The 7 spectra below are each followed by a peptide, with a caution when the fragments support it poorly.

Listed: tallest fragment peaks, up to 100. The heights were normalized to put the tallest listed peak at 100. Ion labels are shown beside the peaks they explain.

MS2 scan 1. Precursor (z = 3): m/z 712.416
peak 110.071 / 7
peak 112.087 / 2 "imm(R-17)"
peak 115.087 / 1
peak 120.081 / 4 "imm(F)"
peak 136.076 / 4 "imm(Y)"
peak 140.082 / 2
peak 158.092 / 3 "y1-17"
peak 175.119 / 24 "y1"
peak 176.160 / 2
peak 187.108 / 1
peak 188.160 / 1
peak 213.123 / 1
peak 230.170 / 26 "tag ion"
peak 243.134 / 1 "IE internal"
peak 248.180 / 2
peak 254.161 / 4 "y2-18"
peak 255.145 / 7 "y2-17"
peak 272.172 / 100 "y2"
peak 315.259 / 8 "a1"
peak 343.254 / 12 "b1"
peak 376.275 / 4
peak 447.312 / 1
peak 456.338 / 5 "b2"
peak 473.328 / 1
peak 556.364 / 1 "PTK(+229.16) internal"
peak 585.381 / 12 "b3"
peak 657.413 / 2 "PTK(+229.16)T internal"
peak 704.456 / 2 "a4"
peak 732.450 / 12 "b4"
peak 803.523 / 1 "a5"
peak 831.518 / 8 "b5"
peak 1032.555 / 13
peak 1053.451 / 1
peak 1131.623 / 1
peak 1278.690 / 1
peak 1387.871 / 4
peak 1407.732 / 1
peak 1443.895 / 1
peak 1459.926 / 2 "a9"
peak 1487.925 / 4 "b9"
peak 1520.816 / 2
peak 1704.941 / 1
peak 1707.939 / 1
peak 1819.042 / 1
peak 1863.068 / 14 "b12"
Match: (+229.16)-IIEFVPTK(+229.16)TPYDPR selected as M+1
Confidence: very high, 99%

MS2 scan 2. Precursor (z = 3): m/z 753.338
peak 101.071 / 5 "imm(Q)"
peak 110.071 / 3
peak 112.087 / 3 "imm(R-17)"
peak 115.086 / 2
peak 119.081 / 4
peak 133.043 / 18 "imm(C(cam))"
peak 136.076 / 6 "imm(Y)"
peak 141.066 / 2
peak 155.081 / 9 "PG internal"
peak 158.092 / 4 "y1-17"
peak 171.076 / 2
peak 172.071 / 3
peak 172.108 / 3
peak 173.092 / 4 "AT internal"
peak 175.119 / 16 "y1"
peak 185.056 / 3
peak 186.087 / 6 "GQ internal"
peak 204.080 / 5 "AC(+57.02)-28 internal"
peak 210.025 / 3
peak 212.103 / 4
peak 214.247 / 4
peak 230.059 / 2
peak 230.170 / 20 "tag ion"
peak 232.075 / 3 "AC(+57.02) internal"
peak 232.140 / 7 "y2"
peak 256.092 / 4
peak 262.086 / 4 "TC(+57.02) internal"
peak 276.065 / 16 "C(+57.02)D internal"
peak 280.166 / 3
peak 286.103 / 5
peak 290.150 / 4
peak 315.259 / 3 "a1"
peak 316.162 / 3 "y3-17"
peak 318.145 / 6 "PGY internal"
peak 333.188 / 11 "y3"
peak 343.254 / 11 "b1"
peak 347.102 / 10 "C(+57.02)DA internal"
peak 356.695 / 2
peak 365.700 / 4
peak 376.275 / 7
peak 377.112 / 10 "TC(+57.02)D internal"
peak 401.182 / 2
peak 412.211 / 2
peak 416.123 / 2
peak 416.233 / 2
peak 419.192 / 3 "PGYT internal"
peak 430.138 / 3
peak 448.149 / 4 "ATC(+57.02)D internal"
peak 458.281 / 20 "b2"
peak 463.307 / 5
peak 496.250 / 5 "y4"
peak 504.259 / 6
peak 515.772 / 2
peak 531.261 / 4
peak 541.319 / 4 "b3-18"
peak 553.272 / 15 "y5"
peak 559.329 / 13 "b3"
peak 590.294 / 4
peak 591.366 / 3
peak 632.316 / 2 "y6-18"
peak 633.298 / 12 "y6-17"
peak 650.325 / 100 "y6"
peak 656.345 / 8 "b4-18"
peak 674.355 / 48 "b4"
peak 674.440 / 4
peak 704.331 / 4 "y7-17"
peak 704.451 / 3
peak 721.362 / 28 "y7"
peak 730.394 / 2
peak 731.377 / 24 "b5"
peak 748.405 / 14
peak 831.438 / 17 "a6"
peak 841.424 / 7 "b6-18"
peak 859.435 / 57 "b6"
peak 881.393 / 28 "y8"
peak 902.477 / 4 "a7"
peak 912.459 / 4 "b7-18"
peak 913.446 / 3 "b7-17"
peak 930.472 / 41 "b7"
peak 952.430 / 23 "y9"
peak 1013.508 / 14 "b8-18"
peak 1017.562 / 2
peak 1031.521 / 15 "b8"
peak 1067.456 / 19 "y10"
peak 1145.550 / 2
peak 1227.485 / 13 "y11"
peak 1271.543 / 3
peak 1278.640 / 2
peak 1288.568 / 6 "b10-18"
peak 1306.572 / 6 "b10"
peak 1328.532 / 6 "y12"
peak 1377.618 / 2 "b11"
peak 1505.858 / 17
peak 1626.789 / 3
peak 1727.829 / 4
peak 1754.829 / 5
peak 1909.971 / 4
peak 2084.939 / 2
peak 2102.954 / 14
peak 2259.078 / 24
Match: (+229.16)-LDTDGQATC(+57.02)DAC(+57.02)APGYTGR
Confidence: very high, 99%

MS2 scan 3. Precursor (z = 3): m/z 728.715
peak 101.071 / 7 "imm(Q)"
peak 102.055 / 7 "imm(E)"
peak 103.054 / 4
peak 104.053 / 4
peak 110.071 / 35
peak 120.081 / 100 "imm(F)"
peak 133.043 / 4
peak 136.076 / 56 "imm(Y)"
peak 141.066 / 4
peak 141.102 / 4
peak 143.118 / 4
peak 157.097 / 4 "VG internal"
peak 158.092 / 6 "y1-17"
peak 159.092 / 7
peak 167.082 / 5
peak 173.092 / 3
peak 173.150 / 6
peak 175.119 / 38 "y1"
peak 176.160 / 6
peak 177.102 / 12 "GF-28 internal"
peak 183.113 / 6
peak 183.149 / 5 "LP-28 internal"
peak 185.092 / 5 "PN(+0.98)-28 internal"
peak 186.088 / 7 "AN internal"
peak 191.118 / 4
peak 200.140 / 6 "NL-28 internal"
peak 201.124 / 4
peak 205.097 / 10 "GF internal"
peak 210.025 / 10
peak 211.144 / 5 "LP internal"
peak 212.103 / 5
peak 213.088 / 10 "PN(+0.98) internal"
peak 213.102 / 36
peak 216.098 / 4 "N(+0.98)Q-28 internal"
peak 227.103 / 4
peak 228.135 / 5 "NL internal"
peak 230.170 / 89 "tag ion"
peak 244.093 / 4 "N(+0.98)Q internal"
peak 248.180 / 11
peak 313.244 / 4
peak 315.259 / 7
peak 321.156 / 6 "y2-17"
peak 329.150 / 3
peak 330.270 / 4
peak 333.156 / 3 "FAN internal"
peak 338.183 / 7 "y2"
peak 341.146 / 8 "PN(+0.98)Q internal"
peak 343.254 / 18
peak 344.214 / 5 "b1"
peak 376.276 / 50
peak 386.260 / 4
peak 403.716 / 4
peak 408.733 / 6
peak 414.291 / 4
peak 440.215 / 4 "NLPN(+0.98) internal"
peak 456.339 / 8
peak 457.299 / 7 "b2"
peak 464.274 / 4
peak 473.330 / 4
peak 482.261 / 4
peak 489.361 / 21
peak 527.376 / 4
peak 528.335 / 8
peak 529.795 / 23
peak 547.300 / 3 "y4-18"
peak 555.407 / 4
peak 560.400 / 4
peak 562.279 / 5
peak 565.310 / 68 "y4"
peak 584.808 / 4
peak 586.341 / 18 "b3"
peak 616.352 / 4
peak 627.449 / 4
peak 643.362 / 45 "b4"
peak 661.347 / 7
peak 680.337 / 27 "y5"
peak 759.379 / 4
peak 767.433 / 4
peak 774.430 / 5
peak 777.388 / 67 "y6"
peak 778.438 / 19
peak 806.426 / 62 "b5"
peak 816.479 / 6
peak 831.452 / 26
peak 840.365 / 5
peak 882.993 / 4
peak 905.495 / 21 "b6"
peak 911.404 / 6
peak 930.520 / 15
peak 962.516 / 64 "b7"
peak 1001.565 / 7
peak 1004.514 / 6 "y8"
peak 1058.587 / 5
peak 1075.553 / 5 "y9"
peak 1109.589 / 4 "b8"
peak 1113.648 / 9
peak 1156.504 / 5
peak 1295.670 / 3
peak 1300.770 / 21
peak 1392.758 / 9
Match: (+229.16)-NLEGYVGFANLPN(+0.98)QVYR
Confidence: very high, 99%

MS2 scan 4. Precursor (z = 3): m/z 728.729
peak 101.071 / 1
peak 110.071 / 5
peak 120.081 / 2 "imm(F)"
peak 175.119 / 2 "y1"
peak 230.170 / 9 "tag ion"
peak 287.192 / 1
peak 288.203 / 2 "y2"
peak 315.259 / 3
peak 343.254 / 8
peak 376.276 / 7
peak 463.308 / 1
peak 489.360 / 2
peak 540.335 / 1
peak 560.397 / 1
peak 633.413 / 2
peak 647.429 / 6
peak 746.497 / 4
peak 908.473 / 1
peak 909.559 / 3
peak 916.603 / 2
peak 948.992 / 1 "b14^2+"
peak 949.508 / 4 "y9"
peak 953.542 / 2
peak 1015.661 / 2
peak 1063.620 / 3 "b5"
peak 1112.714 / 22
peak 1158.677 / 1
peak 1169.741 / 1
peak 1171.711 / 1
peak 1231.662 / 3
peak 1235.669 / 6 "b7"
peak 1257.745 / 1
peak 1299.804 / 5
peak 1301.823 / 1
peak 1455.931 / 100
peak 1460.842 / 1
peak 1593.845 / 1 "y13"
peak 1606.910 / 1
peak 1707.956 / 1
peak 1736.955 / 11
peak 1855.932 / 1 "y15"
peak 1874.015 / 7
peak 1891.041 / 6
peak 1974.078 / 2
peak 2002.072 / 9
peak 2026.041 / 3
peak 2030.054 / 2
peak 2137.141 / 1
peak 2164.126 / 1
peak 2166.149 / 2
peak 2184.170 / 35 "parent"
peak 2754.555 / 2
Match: (+229.16)-VFDK(+229.16)DGN(+0.98)GFVSAAELR
Confidence: moderate, 70%

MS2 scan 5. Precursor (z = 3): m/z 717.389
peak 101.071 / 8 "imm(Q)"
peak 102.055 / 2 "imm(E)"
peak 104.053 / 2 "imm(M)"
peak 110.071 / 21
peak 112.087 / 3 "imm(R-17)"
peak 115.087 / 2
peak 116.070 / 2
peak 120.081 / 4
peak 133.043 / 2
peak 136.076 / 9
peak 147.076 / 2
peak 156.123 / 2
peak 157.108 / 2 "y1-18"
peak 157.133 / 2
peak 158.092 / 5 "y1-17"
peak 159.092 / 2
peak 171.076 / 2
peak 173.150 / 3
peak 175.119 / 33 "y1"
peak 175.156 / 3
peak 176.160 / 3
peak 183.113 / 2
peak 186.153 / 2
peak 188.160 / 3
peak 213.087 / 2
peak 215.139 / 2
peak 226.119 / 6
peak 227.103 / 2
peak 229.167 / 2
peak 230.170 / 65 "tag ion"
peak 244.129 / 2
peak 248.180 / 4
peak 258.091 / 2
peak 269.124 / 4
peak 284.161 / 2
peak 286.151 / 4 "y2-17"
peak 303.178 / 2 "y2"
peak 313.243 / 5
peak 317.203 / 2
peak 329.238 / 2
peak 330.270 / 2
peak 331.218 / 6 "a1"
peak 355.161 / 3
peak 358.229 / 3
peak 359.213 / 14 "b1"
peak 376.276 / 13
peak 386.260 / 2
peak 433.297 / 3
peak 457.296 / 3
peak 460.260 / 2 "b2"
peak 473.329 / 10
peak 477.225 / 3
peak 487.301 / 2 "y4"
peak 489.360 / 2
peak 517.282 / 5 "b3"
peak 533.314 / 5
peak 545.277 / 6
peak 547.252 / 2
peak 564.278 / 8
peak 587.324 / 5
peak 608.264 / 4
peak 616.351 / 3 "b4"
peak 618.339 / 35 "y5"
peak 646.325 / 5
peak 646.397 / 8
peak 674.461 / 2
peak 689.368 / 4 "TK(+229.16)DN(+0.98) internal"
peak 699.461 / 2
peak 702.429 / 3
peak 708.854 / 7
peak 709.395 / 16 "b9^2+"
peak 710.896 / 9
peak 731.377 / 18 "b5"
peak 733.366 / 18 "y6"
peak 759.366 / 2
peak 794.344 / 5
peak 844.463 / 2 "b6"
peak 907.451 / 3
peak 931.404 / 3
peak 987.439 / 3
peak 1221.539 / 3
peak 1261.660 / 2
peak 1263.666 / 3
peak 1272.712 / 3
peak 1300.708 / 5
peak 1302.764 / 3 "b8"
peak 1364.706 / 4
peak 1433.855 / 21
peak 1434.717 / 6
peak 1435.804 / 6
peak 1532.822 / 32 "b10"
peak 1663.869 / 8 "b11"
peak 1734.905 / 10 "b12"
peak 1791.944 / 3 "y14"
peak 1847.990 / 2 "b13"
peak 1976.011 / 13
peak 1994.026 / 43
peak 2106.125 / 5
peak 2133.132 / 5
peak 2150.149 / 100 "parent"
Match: (+229.16)-ETGVDLTK(+229.16)DN(+0.98)MALQR
Confidence: very high, 99%

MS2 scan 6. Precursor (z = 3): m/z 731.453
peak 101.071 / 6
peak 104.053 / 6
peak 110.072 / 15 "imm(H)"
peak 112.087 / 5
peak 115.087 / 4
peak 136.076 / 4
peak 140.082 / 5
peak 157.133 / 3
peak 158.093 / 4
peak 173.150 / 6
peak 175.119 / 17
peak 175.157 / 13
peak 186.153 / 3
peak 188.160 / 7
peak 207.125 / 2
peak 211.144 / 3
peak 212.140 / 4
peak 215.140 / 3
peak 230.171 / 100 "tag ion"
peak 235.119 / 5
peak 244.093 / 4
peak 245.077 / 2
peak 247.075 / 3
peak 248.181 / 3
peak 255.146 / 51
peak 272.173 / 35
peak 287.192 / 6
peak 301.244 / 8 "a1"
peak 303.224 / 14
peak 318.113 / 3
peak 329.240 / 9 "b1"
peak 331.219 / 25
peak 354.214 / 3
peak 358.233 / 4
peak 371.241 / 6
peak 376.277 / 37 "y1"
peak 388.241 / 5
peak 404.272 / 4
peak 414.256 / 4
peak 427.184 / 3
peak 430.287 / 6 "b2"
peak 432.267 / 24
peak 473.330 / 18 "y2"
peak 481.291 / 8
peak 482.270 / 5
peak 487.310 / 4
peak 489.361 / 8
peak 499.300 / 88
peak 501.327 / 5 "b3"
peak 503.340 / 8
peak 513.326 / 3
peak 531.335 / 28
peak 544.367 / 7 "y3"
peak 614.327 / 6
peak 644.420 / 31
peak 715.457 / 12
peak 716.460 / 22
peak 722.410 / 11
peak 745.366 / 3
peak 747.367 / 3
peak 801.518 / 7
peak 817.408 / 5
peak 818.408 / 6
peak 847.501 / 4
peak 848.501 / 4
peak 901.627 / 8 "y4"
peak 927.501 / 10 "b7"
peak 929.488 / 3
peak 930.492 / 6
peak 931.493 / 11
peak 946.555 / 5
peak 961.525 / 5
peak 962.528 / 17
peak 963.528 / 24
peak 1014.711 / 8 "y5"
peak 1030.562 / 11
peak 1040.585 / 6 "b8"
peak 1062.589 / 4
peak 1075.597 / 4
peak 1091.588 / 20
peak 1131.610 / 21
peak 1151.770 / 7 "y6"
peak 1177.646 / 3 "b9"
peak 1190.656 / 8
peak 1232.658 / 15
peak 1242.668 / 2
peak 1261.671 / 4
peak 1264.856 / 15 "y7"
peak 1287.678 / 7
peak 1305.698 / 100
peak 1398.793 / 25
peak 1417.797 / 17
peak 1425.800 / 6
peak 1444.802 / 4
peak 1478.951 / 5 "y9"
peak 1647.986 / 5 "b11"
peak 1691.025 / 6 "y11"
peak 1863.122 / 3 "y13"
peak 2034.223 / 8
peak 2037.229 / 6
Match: (+229.16)-VTAPDVDLHLK(+229.16)APK(+229.16) selected as M+1
Confidence: very high, 99%

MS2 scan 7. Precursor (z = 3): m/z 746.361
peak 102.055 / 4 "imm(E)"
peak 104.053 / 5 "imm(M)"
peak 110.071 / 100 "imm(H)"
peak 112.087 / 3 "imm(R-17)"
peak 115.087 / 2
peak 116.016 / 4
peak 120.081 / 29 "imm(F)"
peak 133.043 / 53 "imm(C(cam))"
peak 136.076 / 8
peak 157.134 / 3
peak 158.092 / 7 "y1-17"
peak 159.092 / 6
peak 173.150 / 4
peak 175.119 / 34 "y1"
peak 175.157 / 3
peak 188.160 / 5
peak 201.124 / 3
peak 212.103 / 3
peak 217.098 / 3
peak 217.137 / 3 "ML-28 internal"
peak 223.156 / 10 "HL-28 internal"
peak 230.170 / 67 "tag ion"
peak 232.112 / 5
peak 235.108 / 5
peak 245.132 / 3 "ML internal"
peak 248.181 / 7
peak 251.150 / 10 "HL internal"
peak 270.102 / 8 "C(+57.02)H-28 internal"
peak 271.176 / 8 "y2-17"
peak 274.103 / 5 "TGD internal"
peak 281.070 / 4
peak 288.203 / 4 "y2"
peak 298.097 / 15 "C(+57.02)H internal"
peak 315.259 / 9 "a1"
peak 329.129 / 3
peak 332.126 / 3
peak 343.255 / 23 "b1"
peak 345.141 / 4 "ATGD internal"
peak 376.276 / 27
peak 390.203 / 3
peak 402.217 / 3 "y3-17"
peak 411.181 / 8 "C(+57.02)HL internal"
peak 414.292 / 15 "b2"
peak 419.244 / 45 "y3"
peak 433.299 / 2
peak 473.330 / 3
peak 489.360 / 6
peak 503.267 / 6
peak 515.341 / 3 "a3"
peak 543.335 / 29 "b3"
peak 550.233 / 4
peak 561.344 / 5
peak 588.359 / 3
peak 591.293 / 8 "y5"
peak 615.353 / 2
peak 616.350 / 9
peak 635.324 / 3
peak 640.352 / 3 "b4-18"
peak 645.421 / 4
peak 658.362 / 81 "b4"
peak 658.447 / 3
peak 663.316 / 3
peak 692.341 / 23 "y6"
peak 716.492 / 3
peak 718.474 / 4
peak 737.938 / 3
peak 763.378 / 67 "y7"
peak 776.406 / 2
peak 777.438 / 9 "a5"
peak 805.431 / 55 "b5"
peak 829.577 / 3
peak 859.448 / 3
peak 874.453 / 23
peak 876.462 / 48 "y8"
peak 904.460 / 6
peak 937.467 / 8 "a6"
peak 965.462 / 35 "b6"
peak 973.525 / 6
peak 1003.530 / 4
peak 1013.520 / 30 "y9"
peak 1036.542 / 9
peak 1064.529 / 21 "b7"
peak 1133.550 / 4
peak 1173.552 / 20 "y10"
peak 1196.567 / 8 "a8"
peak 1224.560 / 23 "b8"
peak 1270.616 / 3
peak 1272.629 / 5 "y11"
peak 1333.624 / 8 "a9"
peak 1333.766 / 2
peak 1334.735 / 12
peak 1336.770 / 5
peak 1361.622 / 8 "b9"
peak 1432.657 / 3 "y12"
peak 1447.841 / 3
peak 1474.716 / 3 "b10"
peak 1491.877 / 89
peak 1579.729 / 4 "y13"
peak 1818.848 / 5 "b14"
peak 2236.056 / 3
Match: (+229.16)-LAEN(+0.98)FC(+57.02)VC(+57.02)HLATGDMLR
Confidence: very high, 99%

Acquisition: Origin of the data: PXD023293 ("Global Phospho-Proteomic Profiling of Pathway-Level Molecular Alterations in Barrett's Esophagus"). The sample derives from Homo sapiens. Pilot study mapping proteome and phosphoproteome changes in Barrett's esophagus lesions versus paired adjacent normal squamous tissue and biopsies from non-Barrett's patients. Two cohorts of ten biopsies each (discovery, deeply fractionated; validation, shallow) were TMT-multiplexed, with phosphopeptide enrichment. The digest was prepared with trypsin. The mass spectrometer was Q Exactive HF-X. Peaks come from MaxQuant's processed lists, in which most multiply charged fragments are given as 1+.